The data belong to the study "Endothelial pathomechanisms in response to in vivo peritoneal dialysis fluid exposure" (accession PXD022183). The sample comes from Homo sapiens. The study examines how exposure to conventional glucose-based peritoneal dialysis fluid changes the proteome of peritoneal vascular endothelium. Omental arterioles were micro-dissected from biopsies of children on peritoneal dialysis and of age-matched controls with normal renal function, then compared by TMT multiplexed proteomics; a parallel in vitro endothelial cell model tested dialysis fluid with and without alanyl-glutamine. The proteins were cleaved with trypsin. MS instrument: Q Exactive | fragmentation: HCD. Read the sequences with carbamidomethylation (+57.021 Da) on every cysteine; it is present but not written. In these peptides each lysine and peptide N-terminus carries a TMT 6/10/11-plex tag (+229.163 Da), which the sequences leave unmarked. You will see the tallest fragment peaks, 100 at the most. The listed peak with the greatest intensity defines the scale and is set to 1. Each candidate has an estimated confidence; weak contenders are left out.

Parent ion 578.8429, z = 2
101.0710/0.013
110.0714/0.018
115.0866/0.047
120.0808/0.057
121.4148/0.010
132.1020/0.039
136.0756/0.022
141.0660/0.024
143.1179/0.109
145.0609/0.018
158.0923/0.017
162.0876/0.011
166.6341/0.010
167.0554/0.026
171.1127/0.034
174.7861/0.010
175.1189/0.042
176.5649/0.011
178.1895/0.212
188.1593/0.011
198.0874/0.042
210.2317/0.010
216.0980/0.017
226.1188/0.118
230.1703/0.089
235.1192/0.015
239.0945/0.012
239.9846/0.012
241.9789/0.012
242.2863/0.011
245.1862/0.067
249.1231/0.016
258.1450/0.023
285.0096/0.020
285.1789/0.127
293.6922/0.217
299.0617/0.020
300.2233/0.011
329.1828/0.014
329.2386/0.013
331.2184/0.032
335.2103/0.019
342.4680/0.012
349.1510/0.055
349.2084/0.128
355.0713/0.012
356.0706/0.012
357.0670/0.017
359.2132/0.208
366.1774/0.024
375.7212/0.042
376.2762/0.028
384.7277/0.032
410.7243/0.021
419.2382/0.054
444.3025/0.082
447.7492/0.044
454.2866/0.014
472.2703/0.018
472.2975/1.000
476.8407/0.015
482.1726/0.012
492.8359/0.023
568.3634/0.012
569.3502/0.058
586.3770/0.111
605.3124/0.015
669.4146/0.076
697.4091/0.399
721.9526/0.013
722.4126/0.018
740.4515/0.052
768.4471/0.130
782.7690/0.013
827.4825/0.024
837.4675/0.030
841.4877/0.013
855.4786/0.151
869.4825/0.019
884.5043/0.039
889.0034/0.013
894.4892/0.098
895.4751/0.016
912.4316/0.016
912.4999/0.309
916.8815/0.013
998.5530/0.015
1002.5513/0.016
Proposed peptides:
  ELPQASGLL - 0.99
PTMs: only the fixed ones; Theoretical neutral mass: 1155.6702 Da; Backbone bonds with an ion: 8 of 8; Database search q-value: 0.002; Protein: Amine oxidase [copper-containing] 3 (AOC3, Q16853); Position in protein: 187-195; Species: Homo sapiens; Cleavage: one end was not made by the enzyme
Ion assignments:
y1: 132.1020
y2: 245.1862
b1: 359.2132
b2: 472.2975
b3: 569.3502
b4: 697.4091
b5: 768.4471
b6: 855.4786
b7: 912.4999
b2-H2O: 454.2866
b6-H2O: 837.4675
b7-H2O: 894.4892
b7-NH3: 895.4751
a1: 331.2184
a2: 444.3025
a4: 669.4146
a5: 740.4515
a6: 827.4825
a7: 884.5043
int. GL-CO: 143.1179
int. SG: 145.0609
int. GL: 171.1127
int. ASG-H2O: 198.0874
int. ASG: 216.0980
int. PQ: 226.1188
int. SGL: 258.1450
int. ASGL: 329.1828
imm Q: 101.0710
cleaved tag: 230.1703